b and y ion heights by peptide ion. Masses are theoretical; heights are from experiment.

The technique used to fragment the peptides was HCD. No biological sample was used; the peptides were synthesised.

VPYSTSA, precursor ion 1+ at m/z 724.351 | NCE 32
m/z=177.087, relInt=200, id=y2 | m/z=197.128, relInt=960, id=b2 | m/z=278.135, relInt=80, id=y3 | m/z=360.192, relInt=500, id=b3 | m/z=365.167, relInt=150, id=y4 | m/z=447.224, relInt=440, id=b4
m/z=528.230, relInt=40, id=y5 | m/z=548.271, relInt=170, id=b5 | m/z=625.283, relInt=1000, id=y6 | m/z=635.304, relInt=80, id=b6

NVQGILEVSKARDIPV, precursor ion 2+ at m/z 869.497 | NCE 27
m/z=214.119, relInt=240, id=b2 | m/z=215.139, relInt=860, id=y2 | m/z=328.223, relInt=80, id=y3 | m/z=342.177, relInt=220, id=b3 | m/z=399.199, relInt=450, id=b4 | m/z=512.283, relInt=270, id=b5
m/z=557.317, relInt=20, id=y10++ | m/z=599.351, relInt=90, id=y5 | m/z=613.859, relInt=40, id=y11++ | m/z=625.367, relInt=110, id=b6 | m/z=648.375, relInt=40, id=b12++ | m/z=670.388, relInt=220, id=y6
m/z=698.912, relInt=140, id=y13++ | m/z=705.889, relInt=680, id=b13++ | m/z=754.409, relInt=340, id=b7 | m/z=762.431, relInt=990, id=b14++ | m/z=762.941, relInt=1000, id=y14++ | m/z=798.483, relInt=130, id=y7
m/z=810.957, relInt=70, id=b15++ | m/z=812.475, relInt=80, id=y15++ | m/z=853.478, relInt=100, id=b8 | m/z=885.515, relInt=440, id=y8 | m/z=940.510, relInt=30, id=b9 | m/z=984.584, relInt=320, id=y9
m/z=1068.605, relInt=10, id=b10 | m/z=1113.626, relInt=380, id=y10 | m/z=1139.642, relInt=30, id=b11 | m/z=1226.710, relInt=600, id=y11 | m/z=1339.794, relInt=80, id=y12 | m/z=1396.816, relInt=330, id=y13
m/z=1410.770, relInt=90, id=b13 | m/z=1523.854, relInt=270, id=b14 | m/z=1524.874, relInt=250, id=y14

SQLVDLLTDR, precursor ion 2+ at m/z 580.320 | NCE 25
m/z=175.119, relInt=40, id=y1 | m/z=216.098, relInt=1000, id=b2 | m/z=290.146, relInt=30, id=y2 | m/z=329.182, relInt=510, id=b3 | m/z=391.194, relInt=140, id=y3 | m/z=428.250, relInt=120, id=b4
m/z=472.774, relInt=20, id=y8++ | m/z=504.278, relInt=160, id=y4 | m/z=536.803, relInt=20, id=y9++ | m/z=543.277, relInt=40, id=b5 | m/z=617.362, relInt=150, id=y5 | m/z=656.361, relInt=30, id=b6
m/z=732.389, relInt=640, id=y6 | m/z=769.445, relInt=20, id=b7 | m/z=831.457, relInt=670, id=y7 | m/z=944.541, relInt=840, id=y8

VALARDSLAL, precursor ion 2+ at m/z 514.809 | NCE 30
m/z=132.102, relInt=860, id=y1 | m/z=171.113, relInt=520, id=b2 | m/z=203.139, relInt=700, id=y2 | m/z=284.197, relInt=80, id=b3 | m/z=357.201, relInt=160, id=b7++ | m/z=413.743, relInt=70, id=b8++
m/z=429.756, relInt=30, id=y8++ | m/z=674.383, relInt=90, id=y6 | m/z=713.394, relInt=320, id=b7 | m/z=745.420, relInt=350, id=y7 | m/z=826.478, relInt=1000, id=b8 | m/z=858.504, relInt=940, id=y8
m/z=897.515, relInt=860, id=b9 | m/z=929.541, relInt=370, id=y9

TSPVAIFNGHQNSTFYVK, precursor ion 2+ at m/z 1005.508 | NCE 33
m/z=147.113, relInt=520, id=y1 | m/z=189.087, relInt=60, id=b2 | m/z=246.181, relInt=640, id=y2 | m/z=286.140, relInt=70, id=b3 | m/z=385.208, relInt=440, id=b4 | m/z=409.245, relInt=600, id=y3
m/z=456.245, relInt=820, id=b5 | m/z=556.313, relInt=360, id=y4 | m/z=569.329, relInt=270, id=b6 | m/z=633.815, relInt=80, id=b12++ | m/z=647.812, relInt=80, id=y11++ | m/z=657.361, relInt=270, id=y5
m/z=721.347, relInt=270, id=y12++ | m/z=744.393, relInt=260, id=y6 | m/z=777.889, relInt=220, id=y13++ | m/z=813.407, relInt=420, id=y14++ | m/z=858.436, relInt=330, id=y7 | m/z=911.468, relInt=1000, id=y16++
m/z=986.494, relInt=450, id=y8 | m/z=1123.553, relInt=330, id=y9 | m/z=1180.575, relInt=550, id=y10 | m/z=1294.617, relInt=630, id=y11 | m/z=1441.686, relInt=870, id=y12 | m/z=1554.770, relInt=310, id=y13
m/z=1625.807, relInt=320, id=y14

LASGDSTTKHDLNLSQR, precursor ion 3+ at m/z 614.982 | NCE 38
m/z=175.119, relInt=250, id=y1 | m/z=185.128, relInt=400, id=b2 | m/z=272.160, relInt=30, id=b3 | m/z=303.178, relInt=70, id=y2 | m/z=390.210, relInt=210, id=y3 | m/z=491.757, relInt=290, id=y8++
m/z=503.294, relInt=150, id=y4 | m/z=555.804, relInt=100, id=y9++ | m/z=606.328, relInt=100, id=y10++ | m/z=617.337, relInt=290, id=y5 | m/z=656.852, relInt=70, id=y11++ | m/z=700.368, relInt=230, id=y12++
m/z=730.421, relInt=610, id=y6 | m/z=757.882, relInt=70, id=y13++ | m/z=786.392, relInt=130, id=y14++ | m/z=829.908, relInt=320, id=y15++ | m/z=834.913, relInt=40, id=b16++ | m/z=845.448, relInt=700, id=y7
m/z=861.431, relInt=20, id=b9 | m/z=865.427, relInt=170, id=y16++ | m/z=982.506, relInt=1000, id=y8 | m/z=1110.601, relInt=250, id=y9 | m/z=1211.649, relInt=140, id=y10 | m/z=1312.697, relInt=40, id=y11

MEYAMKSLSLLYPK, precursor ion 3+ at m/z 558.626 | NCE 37
m/z=147.113, relInt=180, id=y1 | m/z=244.166, relInt=1000, id=y2 | m/z=261.090, relInt=300, id=b2 | m/z=407.229, relInt=220, id=y3 | m/z=424.154, relInt=60, id=b3 | m/z=495.191, relInt=40, id=b4
m/z=520.313, relInt=60, id=y4 | m/z=524.824, relInt=40, id=y9++ | m/z=590.344, relInt=20, id=y10++ | m/z=625.862, relInt=20, id=y11++ | m/z=633.397, relInt=50, id=y5 | m/z=707.394, relInt=20, id=y12++
m/z=720.429, relInt=110, id=y6 | m/z=833.513, relInt=40, id=y7 | m/z=841.358, relInt=20, id=b7 | m/z=920.545, relInt=160, id=y8 | m/z=1048.640, relInt=60, id=y9 | m/z=1179.681, relInt=20, id=y10

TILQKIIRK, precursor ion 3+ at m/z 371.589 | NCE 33
m/z=147.113, relInt=350, id=y1 | m/z=215.139, relInt=180, id=b2 | m/z=265.195, relInt=40, id=y4++ | m/z=303.214, relInt=160, id=y2 | m/z=329.242, relInt=70, id=y5++ | m/z=393.271, relInt=60, id=y6++
m/z=416.298, relInt=440, id=y3 | m/z=449.813, relInt=250, id=y7++ | m/z=506.355, relInt=60, id=y8++ | m/z=529.382, relInt=1000, id=y4 | m/z=657.477, relInt=980, id=y5 | m/z=785.536, relInt=260, id=y6
m/z=898.620, relInt=30, id=y7

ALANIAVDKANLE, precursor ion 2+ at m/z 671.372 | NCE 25
m/z=148.060, relInt=88, id=y1 | m/z=185.128, relInt=323, id=b2 | m/z=256.166, relInt=147, id=b3 | m/z=261.145, relInt=177, id=y2 | m/z=370.208, relInt=441, id=b4 | m/z=483.293, relInt=353, id=b5
m/z=541.304, relInt=88, id=b11++ | m/z=554.330, relInt=118, id=b6 | m/z=574.320, relInt=59, id=y5 | m/z=597.846, relInt=59, id=b12++ | m/z=653.398, relInt=59, id=b7 | m/z=689.346, relInt=265, id=y6
m/z=788.415, relInt=294, id=y7 | m/z=859.452, relInt=1000, id=y8 | m/z=967.557, relInt=59, id=b10 | m/z=972.536, relInt=177, id=y9 | m/z=1081.600, relInt=177, id=b11 | m/z=1086.579, relInt=147, id=y10
m/z=1157.616, relInt=118, id=y11 | m/z=1194.684, relInt=29, id=b12

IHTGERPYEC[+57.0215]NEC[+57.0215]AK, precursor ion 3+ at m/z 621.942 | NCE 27
m/z=147.113, relInt=20, id=y1 | m/z=218.150, relInt=10, id=y2 | m/z=251.150, relInt=210, id=b2 | m/z=352.198, relInt=20, id=b3 | m/z=378.181, relInt=10, id=y3 | m/z=622.280, relInt=1000, id=b10++
m/z=756.814, relInt=120, id=y12++ | m/z=807.338, relInt=700, id=y13++ | m/z=875.867, relInt=30, id=y14++

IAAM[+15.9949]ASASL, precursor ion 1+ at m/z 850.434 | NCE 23
m/z=256.166, relInt=50, id=b3 | m/z=403.201, relInt=350, id=b4 | m/z=448.240, relInt=40, id=y5 | m/z=474.238, relInt=440, id=b5 | m/z=561.270, relInt=370, id=b6 | m/z=595.276, relInt=190, id=y6
m/z=632.307, relInt=1000, id=b7 | m/z=666.313, relInt=280, id=y7 | m/z=719.339, relInt=440, id=b8 | m/z=737.350, relInt=50, id=y8

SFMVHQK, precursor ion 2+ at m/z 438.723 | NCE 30
m/z=147.113, relInt=90, id=y1 | m/z=235.108, relInt=450, id=b2 | m/z=275.171, relInt=180, id=y2 | m/z=321.673, relInt=110, id=y5++ | m/z=366.148, relInt=80, id=b3 | m/z=395.207, relInt=200, id=y6++
m/z=412.230, relInt=480, id=y3 | m/z=511.299, relInt=390, id=y4 | m/z=602.276, relInt=10, id=b5 | m/z=642.339, relInt=1000, id=y5 | m/z=789.408, relInt=70, id=y6

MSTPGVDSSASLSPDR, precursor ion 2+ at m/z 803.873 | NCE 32
m/z=175.119, relInt=150, id=y1 | m/z=219.080, relInt=50, id=b2 | m/z=320.127, relInt=30, id=b3 | m/z=387.199, relInt=150, id=y3 | m/z=474.231, relInt=200, id=y4 | m/z=587.315, relInt=70, id=y5
m/z=644.312, relInt=1000, id=y13++ | m/z=674.347, relInt=200, id=y6 | m/z=694.836, relInt=150, id=y14++ | m/z=745.384, relInt=160, id=y7 | m/z=832.416, relInt=180, id=y8 | m/z=919.448, relInt=400, id=y9
m/z=1034.475, relInt=640, id=y10 | m/z=1133.543, relInt=190, id=y11 | m/z=1190.565, relInt=300, id=y12 | m/z=1287.618, relInt=560, id=y13 | m/z=1388.665, relInt=20, id=y14 | m/z=1475.697, relInt=30, id=y15

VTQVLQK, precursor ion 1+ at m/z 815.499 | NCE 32
m/z=275.171, relInt=480, id=y2 | m/z=329.182, relInt=690, id=b3 | m/z=388.255, relInt=850, id=y3 | m/z=428.250, relInt=1000, id=b4 | m/z=487.324, relInt=380, id=y4 | m/z=541.334, relInt=720, id=b5
m/z=615.382, relInt=190, id=y5 | m/z=669.393, relInt=420, id=b6 | m/z=716.430, relInt=100, id=y6